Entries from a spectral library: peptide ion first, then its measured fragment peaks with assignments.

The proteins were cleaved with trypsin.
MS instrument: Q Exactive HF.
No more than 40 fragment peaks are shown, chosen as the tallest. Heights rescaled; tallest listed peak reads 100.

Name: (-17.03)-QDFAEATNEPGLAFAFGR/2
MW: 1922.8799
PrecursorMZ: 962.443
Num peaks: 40
120.081 66 Imm-F
136.075 22
158.092 6 y1-NH3+
173.092 8 internal AT
175.119 12 y1+
199.086 6
201.086 35 internal AE
202.083 9
219.112 9 internal FA
229.154 6
232.139 14 y2+
244.093 15 internal NE
247.106 6
268.165 8 internal PGL
315.165 8
339.202 7 internal PGLA
345.141 7 internal TNE
346.138 18 a3+
348.153 8 internal FAE
374.134 65 b3+
379.207 10 y3+
398.165 6 internal NEPG
417.175 9 a4+
427.152 7
433.210 6
445.172 45 b4+
450.243 18 y4+
508.194 6
574.214 16 b5+
597.312 13 y5+
668.347 17 y6+
842.346 7
935.509 100 y9+
937.509 10
1064.540 11 y10+
1178.592 14 y11+
1279.620 16 y12+
1350.664 11 y13+
1351.689 8
1510.135 6
Estimated probability: 99%

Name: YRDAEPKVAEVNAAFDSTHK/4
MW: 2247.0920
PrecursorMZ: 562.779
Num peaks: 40
120.081 71 Imm-F
127.087 25
129.103 62 y1-H2O+
136.076 28 Imm-Y
147.113 13 y1+
156.077 100
166.054 13
169.097 11
171.113 12 internal VA
173.128 17
183.112 9
198.087 11
201.087 17 internal AE
201.123 16
226.155 17 internal PK
227.102 14 internal EP
240.133 12
266.161 19 y2-H2O+
279.138 15
284.171 34 y2+
385.218 10 y3+
409.219 16
435.199 9 b3+
472.249 23 y4+
505.232 14
506.237 14 b4+
525.303 10 internal PKVAE
560.248 13
587.278 32 y5+
607.290 13
635.278 83 b5+
676.374 9
729.366 13
734.350 39 y6+
735.343 14
749.359 36
750.882 12
751.386 37
805.379 17 y7+
860.424 12 b7+
Estimated probability: 99%